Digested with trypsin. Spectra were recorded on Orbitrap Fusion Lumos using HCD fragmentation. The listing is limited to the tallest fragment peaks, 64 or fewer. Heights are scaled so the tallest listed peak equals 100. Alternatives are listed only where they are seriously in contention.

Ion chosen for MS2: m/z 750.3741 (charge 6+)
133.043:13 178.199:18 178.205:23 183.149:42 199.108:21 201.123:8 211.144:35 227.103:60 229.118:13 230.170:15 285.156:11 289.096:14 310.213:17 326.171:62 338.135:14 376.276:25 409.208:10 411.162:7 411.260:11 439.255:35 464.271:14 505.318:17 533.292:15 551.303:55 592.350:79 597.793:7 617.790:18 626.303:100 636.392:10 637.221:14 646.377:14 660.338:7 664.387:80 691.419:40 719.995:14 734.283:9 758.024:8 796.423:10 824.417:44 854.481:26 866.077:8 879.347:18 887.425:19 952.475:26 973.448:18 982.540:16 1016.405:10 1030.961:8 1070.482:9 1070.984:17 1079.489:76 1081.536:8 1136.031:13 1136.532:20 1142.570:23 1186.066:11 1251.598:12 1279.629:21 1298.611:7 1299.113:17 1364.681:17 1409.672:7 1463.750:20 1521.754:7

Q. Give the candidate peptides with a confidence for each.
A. [+229.1629]-YASIC[+57.0215]QQNGLVPIVEPEVLPDGDHDLEHC[+57.0215]QYVSEK[+229.1629], 0.99

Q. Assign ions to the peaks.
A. b4 at 664.387, y3 at 592.350, y16++ at 1079.489, int. VEP at 326.171, int. EP at 227.103, b3 at 551.303, b5 at 824.417, int. PI-CO at 183.149, y4 at 691.419, int. PI at 211.144, int. PIVE at 439.255, y5 at 854.481, b6 at 952.475, y1 at 376.276, y7 at 1142.570, y8 at 1279.629, int. EP-CO at 199.108, y17++ M+1 at 1136.532, b11 at 1463.750, y12++ at 887.425, y14++ at 973.448, b10 at 1364.681, int. LVP at 310.213, y2 at 505.318, y16-NH3++ at 1070.984, y20++ M+1 at 1299.113, y6 at 982.540, intact tag at 230.170, b3-H2O at 533.292, b4-H2O at 646.377, y16+++ at 719.995, int. C[+57.0215]Q at 289.096, b2 at 464.271, int. PDGDHD at 637.221, immonium C(cam) at 133.043, int. VE at 229.118, y17++ at 1136.031, b9 at 1251.598, int. NGL at 285.156, a4 at 636.392, a5 at 796.423, y16-H2O++ at 1070.482, y15++ at 1030.961, y20+++ at 866.077, int. SI at 201.123, y10 at 1521.754, y20++ at 1298.611

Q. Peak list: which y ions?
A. y1, y2, y3, y4, y5, y6, y7, y8, y10, y12, y14, y15, y16, y17 and y20.

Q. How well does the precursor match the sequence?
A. The error is -0.5 ppm, given a calculated m/z of 750.3745.